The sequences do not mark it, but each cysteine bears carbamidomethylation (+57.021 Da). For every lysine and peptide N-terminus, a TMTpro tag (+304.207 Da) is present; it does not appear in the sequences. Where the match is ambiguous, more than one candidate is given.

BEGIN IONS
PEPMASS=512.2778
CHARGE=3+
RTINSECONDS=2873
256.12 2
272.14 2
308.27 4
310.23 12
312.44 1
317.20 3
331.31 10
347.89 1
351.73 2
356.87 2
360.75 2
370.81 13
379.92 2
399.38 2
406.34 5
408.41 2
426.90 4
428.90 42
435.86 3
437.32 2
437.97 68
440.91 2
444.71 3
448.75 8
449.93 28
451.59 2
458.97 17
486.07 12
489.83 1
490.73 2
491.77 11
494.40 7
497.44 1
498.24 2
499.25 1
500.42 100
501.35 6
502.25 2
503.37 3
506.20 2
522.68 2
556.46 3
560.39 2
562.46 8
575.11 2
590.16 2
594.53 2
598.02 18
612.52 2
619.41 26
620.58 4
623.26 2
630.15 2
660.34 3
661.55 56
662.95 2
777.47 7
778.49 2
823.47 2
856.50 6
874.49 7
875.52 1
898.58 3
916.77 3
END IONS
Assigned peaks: 272.14 [y2 +PR], 619.41 [y5 +PSY], 310.23 [y5++], 777.47 [y7 +GT], 874.49 [y8 +P], 437.97 [y8++], 406.34 [b1 +T], 503.37 [b2 +P], 560.39 [b3 +G], 661.55 [b4 +T], 331.31 [b4++], 458.97 [b7++ +PGT], 856.50 [y8-H2O], 428.90 [y8-H2O++], 898.58 [b7-H2O], 449.93 [b7-H2O++], 620.58 [y5 isotope], 778.49 [y7 isotope], 875.52 [y8 isotope]
Call: TPGTPGTPSYPR (0.99)
PTMs: only the fixed ones
Elemental formula: C62[13C]7H108N16[15N]2O21
Theoretical neutral mass: 1533.8112 Da
Precursor mass error: +0.2 ppm
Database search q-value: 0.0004
Source protein: Microtubule-associated protein 2 (Map2, P20357)
Location: 1617-1628
Taxon: Mus musculus
Neutral mass: 1533.812 Da

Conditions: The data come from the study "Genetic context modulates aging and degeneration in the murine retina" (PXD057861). Species of origin: Mus musculus. Digestion: trypsin. Note that the data were acquired on Orbitrap Eclipse with CID fragmentation. The fragment scans are low resolution (about ±0.5 m/z).